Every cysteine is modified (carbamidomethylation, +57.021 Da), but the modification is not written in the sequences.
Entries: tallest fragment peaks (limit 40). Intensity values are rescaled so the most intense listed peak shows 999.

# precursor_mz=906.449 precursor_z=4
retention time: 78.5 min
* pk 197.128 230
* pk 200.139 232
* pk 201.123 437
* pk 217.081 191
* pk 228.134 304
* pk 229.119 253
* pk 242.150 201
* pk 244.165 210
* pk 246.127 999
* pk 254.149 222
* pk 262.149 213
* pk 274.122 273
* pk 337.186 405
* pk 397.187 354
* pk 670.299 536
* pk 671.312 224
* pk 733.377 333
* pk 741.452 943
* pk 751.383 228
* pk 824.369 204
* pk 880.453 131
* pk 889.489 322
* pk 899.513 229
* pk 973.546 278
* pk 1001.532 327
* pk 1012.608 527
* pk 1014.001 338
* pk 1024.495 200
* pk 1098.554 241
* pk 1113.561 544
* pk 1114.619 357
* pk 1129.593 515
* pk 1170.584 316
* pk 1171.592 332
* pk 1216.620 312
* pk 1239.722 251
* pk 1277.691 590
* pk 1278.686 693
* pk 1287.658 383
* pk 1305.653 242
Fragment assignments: {"int. GGI": 228.134, "a2": 246.127, "int. PGV": 254.149, "b2": 274.122, "int. PPAM": 397.187, "b6": 670.299, "y20+++": 751.383, "b8": 824.369, "y8": 1001.532, "b10": 1024.495, "y9": 1114.619, "y10": 1277.691, "y10 iso1": 1278.686}
Interpretation: CLPPAMPGVTFLSGGISEEDSSIYLNEINKIDR - 90%
Intensity explained: 37%
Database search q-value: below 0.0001
Source protein: Fructose-bisphosphate aldolase (PTTT1_LOCUS32961, A0A8J9TRB0)
Taxon: Phaeodactylum tricornutum
Stretches of unproven order: C1-L2, P3-M6, P7-G8, V9-T10, F11-S13, G14-I23, N26-R33

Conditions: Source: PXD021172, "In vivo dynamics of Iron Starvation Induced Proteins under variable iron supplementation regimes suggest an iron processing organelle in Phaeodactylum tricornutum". Sample organism: Phaeodactylum tricornutum. Sample details: material: cells. Peptides were generated by digestion with trypsin. Spectrometer: Q Exactive Plus.